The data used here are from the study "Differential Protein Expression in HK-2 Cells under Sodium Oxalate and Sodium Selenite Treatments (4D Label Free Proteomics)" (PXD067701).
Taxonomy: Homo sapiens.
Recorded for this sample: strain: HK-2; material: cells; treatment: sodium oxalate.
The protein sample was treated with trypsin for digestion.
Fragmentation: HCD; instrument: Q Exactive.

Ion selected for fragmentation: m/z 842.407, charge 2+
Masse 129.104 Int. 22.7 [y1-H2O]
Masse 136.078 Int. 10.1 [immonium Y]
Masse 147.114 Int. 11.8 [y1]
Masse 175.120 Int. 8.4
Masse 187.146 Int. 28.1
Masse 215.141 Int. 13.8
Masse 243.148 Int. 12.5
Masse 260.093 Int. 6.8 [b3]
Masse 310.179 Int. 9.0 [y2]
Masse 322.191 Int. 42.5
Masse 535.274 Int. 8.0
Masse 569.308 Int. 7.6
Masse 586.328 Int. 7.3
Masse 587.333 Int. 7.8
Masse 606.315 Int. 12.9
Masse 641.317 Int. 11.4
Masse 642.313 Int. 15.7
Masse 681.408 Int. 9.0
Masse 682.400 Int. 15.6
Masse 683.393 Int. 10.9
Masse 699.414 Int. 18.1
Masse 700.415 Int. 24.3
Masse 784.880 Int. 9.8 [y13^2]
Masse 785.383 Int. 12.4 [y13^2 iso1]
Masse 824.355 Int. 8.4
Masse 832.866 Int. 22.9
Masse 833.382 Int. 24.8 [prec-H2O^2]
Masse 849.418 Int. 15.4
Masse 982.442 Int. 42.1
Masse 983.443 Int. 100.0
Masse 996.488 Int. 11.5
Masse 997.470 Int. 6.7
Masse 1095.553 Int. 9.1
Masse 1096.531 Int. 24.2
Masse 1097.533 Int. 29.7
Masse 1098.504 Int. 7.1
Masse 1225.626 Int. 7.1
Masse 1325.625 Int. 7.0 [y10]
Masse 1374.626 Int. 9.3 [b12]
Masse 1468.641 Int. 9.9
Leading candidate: DGSVDFNRPWEAYK (0.70); alternatively something unlisted (0.30)
Neutral mass: 1682.799 Da